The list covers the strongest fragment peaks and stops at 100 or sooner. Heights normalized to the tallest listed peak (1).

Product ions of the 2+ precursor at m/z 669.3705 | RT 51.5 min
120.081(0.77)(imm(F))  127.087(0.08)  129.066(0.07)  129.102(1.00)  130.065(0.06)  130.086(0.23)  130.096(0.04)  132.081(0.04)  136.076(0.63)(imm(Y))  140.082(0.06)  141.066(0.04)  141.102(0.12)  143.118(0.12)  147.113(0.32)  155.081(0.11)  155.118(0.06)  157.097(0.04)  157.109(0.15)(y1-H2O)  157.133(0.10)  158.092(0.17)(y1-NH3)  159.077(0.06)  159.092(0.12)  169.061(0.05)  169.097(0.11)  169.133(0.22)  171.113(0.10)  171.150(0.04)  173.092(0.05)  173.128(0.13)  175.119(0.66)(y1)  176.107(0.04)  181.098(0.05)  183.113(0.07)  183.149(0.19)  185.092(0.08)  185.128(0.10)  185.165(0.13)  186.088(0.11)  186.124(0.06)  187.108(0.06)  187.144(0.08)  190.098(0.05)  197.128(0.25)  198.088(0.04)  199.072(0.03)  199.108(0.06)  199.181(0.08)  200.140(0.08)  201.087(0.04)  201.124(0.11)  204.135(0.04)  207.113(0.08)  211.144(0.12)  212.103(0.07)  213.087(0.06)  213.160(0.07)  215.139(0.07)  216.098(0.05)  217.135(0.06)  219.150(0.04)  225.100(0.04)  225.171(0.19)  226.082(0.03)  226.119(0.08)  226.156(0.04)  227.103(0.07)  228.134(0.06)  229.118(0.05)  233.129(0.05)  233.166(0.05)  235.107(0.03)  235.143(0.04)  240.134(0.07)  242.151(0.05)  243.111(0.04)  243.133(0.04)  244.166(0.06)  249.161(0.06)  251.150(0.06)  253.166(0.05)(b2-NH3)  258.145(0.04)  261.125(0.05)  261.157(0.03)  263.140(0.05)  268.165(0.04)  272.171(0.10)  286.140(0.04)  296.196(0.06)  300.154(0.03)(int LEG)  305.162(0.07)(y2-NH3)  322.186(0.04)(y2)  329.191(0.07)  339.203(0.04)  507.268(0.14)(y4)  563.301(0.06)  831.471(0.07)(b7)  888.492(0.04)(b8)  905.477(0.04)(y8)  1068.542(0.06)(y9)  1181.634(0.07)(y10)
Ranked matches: {"RIYGVLEGQFR": "99%"}
Elemental formula: C61H96N18O16 | Calculated mass: 1336.7252 Da | Intensity explained: 29% | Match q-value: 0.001 | Observed mass: 1336.726 Da

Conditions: Sample details: organism: wastewater treatment plant microbial community; extract: total protein, tryptic peptides. The protein sample was treated with trypsin for digestion. Instrument and fragmentation method: Q Exactive Plus, HCD.